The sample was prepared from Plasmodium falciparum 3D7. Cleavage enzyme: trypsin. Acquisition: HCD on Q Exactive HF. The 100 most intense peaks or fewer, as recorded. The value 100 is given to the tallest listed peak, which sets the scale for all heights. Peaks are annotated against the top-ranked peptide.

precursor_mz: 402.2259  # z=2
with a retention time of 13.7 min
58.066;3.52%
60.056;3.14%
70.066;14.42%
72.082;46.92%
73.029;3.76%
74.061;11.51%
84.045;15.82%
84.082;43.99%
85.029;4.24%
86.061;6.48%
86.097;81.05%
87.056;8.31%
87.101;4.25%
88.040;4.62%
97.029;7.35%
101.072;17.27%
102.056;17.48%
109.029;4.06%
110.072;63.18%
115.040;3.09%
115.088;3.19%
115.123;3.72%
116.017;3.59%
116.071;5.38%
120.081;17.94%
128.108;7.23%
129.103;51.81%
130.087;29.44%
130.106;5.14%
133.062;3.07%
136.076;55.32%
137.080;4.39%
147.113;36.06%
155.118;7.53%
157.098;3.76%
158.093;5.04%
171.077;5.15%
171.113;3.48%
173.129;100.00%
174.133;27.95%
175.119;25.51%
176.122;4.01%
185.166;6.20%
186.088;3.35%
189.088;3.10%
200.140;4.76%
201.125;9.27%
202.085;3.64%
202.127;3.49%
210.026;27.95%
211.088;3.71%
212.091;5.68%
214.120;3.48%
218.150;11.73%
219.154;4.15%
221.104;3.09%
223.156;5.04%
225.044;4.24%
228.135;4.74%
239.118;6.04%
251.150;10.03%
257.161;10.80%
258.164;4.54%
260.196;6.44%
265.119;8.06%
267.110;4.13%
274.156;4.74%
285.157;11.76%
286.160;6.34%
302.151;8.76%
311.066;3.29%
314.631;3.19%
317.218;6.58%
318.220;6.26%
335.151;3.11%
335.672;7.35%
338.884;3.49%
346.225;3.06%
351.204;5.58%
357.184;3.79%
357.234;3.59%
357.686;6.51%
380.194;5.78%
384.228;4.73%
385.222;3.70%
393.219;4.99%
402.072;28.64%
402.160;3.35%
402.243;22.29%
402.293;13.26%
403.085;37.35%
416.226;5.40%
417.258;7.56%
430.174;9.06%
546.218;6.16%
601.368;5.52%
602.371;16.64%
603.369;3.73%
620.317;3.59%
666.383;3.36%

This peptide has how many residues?
Number of residues: 7.

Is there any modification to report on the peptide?
No reportable modification.

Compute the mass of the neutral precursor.
Neutral mass: 802.437 Da; formula: (m/z − 1.00728) × 2.

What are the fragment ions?
147.113 y1+; 351.204 y3+; 666.383 y6+; 239.118 b2+; 129.103 y1-H2O+; 130.087 y1-NH3+; 221.104 b2-H2O+; 393.219 p-H2O++; 74.061 immonium T; 84.082 immonium K-NH3; 86.097 immonium L/I; 110.072 immonium H; 120.081 immonium F; 87.101 immonium L/I M+1; 130.106 y1-H2O+ M+1

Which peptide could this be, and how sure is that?
HTTIGFK
Conf.: 0.98

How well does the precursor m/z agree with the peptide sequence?
The theoretical value, m/z 402.2241, yields a relative error of +4.4 ppm.

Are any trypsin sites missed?
Missed sites: 0.

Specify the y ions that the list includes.
y1, y3 and y6.

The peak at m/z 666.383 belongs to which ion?
m/z 666.383: y6+, the last 6 residues (TTIGFK), charge 1+.